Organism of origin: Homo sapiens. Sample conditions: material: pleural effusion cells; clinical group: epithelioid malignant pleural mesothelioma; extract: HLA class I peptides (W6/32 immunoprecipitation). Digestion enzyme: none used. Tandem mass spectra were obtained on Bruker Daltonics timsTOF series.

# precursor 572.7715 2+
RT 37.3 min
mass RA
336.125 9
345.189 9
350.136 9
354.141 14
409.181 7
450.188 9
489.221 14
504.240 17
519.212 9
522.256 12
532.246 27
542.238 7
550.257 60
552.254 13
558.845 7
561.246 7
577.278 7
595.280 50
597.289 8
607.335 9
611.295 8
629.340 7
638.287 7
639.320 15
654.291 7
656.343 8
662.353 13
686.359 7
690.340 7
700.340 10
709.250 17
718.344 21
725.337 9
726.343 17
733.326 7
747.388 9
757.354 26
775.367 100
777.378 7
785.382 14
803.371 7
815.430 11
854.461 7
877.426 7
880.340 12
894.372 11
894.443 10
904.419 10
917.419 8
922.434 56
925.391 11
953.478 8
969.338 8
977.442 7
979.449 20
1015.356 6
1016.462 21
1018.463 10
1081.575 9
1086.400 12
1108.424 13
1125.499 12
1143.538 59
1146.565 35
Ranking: {"EHSPVPAGFGF": 0.99}
Mods: none; Chemical formula: C54H73N13O15; Monoisotopic mass: 1143.5349 Da; Mass error: -5.6 ppm; Bond coverage: 6 of 10; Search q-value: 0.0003; Protein match: BRCA1-associated protein (BRAP, Q7Z569); Order not fixed by the main ion series: E1-S3, P4-V5, P6-A7
Explained peaks: 336.13 b3-H2O | 354.14 b3 | 409.18 y4-H2O | 522.26 a5 | 532.25 b5-H2O | 550.26 b5 | 595.28 y6 | 700.34 b7-H2O | 718.34 b7 | 757.35 b8-H2O | 775.37 b8 | 894.44 a9 | 904.42 b9-H2O | 922.43 b9 | 979.45 b10